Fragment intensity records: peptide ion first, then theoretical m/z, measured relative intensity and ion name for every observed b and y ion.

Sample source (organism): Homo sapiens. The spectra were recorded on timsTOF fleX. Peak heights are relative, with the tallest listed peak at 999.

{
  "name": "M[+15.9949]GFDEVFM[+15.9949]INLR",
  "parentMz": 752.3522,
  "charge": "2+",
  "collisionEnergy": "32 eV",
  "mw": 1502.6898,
  "mzs": [352.1326, 402.2459, 467.1595, 515.3300, 596.2021, 662.3654, 809.4338, 908.5023, 989.3743, 1037.5448, 1102.4584, 1152.5718],
  "intensities": [999, 744, 405, 792, 339, 311, 283, 528, 207, 547, 509, 452],
  "label": ["b3", "y3", "b4", "y4", "b5", "y5", "y6", "y7", "b8", "y8", "b9", "y9"]
}

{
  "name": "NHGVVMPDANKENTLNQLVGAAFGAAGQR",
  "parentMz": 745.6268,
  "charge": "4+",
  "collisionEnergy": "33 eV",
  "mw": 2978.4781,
  "mzs": [360.1990, 408.1990, 431.2361, 453.2330, 502.2732, 502.7672, 507.2674, 559.2947, 559.3093, 623.3386, 638.3079, 703.8277, 706.3631, 735.3607, 754.3516, 777.4002, 810.8936, 848.4373, 850.3876, 867.9150, 905.4588, 921.4247, 931.9443, 988.4863, 1004.5272, 1035.4677, 1038.0205, 1102.0498, 1137.5684, 1163.5626, 1359.7128],
  "intensities": [333, 268, 442, 573, 251, 410, 213, 999, 568, 366, 393, 508, 622, 257, 147, 660, 431, 202, 240, 142, 852, 82, 371, 464, 279, 279, 464, 382, 306, 153, 180],
  "label": ["y3", "b4", "y4", "y10^2", "y5", "y11^2", "b5", "y6", "y12^2", "y13^2", "b6", "b13^2", "y7", "b7", "b14^2", "y8", "b15^2", "y9", "b8", "b16^2", "y10", "b9", "b17^2", "b18^2", "y11", "b10", "b19^2", "b21^2", "b22^2", "b11", "y14"]
}

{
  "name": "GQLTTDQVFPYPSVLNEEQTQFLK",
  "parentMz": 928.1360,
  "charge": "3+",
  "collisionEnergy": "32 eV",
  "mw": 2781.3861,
  "mzs": [260.1969, 299.1714, 400.2191, 407.2653, 535.3239, 568.7828, 616.2937, 625.3248, 636.3715, 674.8590, 764.4301, 766.9014, 843.4207, 848.4330, 893.4727, 896.9594, 970.4937, 990.4891, 1022.5153, 1084.0571, 1087.5419, 1136.5582, 1192.0945, 1242.6183, 1249.6423, 1250.6052, 1434.6899, 1533.7584, 1695.8589],
  "intensities": [592, 900, 629, 641, 802, 863, 604, 888, 863, 641, 136, 678, 321, 974, 641, 691, 999, 814, 493, 617, 308, 493, 407, 691, 370, 728, 654, 123, 604],
  "label": ["y2", "b3", "b4", "y3", "y4", "y9^2", "b6", "y10^2", "y5", "y11^2", "y6", "y13^2", "b8", "y14^2", "y7", "y15^2", "y16^2", "b9", "y8", "y18^2", "b10", "y9", "y20^2", "y21^2", "y10", "b11", "b13", "b14", "y14"]
}

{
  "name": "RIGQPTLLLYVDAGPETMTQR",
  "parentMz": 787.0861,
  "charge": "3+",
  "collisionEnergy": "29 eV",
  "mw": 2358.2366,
  "mzs": [404.2252, 431.7080, 440.2742, 455.2725, 460.2188, 496.8162, 535.2657, 553.2508, 578.3478, 602.7850, 627.8821, 636.3134, 684.3167, 685.3956, 720.9141, 749.4248, 765.3560, 766.4570, 797.9512, 862.4088, 879.5411, 919.4302, 978.5166, 990.4673, 992.6251, 1105.4943, 1155.6885, 1204.5626, 1367.6260, 1497.8424],
  "intensities": [516, 490, 354, 239, 535, 535, 548, 367, 567, 464, 999, 309, 458, 619, 664, 490, 206, 316, 400, 554, 290, 528, 135, 264, 419, 535, 161, 264, 316, 116],
  "label": ["y3", "y7^2", "b8^2", "b4", "y8^2", "b9^2", "y4", "y10^2", "b10^2", "y11^2", "b11^2", "y5", "y12^2", "b12^2", "b13^2", "b14^2", "y6", "b7", "b15^2", "y7", "b8", "y8", "b18^2", "y9", "b9", "y10", "b10", "y11", "y12", "b14"]
}

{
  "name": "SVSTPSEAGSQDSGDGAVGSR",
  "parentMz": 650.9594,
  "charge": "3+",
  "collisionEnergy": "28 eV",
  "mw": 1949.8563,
  "mzs": [319.1725, 403.1936, 418.2408, 460.7070, 489.2780, 524.7363, 546.2994, 596.7631, 632.2816, 661.3264, 688.3148, 718.3478, 740.3190, 759.3519, 788.8453, 805.3799, 816.3734, 882.8852, 903.4054, 920.4068, 1048.4653, 1405.5714],
  "intensities": [407, 906, 712, 240, 462, 731, 472, 999, 925, 629, 426, 407, 620, 287, 509, 481, 518, 500, 398, 268, 435, 213],
  "label": ["y3", "y9^2", "y4", "y10^2", "y5", "y11^2", "y6", "y13^2", "y14^2", "y7", "b7", "y8", "y16^2", "b8", "y17^2", "y9", "b9", "y19^2", "b10", "y10", "y11", "b15"]
}

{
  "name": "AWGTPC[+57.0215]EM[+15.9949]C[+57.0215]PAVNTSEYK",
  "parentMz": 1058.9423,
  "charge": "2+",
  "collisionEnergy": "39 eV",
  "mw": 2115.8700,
  "mzs": [310.1761, 416.1928, 526.2507, 949.3542, 1109.3849],
  "intensities": [666, 285, 999, 951, 301],
  "label": ["y2", "b4", "y4", "b8", "b9"]
}

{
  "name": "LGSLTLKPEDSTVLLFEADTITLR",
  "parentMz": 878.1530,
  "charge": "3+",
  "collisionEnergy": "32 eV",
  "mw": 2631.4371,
  "mzs": [502.3347, 603.3824, 671.3666, 713.4556, 718.4094, 727.9087, 784.4507, 789.4465, 857.9849, 918.4891, 922.5062, 958.0248, 1065.5575, 1178.6416],
  "intensities": [211, 336, 653, 605, 480, 999, 577, 298, 528, 720, 596, 384, 394, 86],
  "label": ["y4", "y5", "b13^2", "b7", "y6", "b14^2", "b15^2", "y7", "b16^2", "y8", "b17^2", "b18^2", "y9", "y10"]
}